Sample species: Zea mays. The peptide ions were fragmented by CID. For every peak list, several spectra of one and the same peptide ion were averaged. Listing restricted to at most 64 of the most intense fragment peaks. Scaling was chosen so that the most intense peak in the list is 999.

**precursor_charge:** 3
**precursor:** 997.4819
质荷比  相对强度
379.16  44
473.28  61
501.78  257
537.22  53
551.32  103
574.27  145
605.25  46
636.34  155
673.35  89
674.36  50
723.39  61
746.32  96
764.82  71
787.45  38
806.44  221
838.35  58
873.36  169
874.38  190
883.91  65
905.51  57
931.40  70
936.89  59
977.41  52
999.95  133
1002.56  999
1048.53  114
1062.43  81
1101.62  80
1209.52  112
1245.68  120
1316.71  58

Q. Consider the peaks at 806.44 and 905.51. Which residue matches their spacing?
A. A residue mass of 99.07, that of valine (V), matches the observed gap of 99.07.

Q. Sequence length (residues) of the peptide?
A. Residues: 29.

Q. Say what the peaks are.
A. 473.28 is y4, 636.34 is y5, 806.44 is y7, 905.51 is y8, 1002.56 is y9, 501.78 is y9++, 1101.62 is y10, 551.32 is y10++, 1245.68 is y12, 1316.71 is y13, 574.27 is b6, 746.32 is b8, 874.38 is b9, 931.40 is b10, 1062.43 is b11, 379.16 is internal SYQ

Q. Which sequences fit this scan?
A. QSGTSIGDQGMFSSYQAGSVPVGLYAVQR - 98%

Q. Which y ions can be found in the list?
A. y4, y5, y7, y8, y9, y10, y12 and y13.

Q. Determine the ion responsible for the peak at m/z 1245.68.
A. The ion y12 accounts for m/z 1245.68: the last 12 residues (GSVPVGLYAVQR), charge 1+.

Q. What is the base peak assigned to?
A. Peak at m/z 1002.56, assigned y9: the last 9 residues (PVGLYAVQR), charge 1+.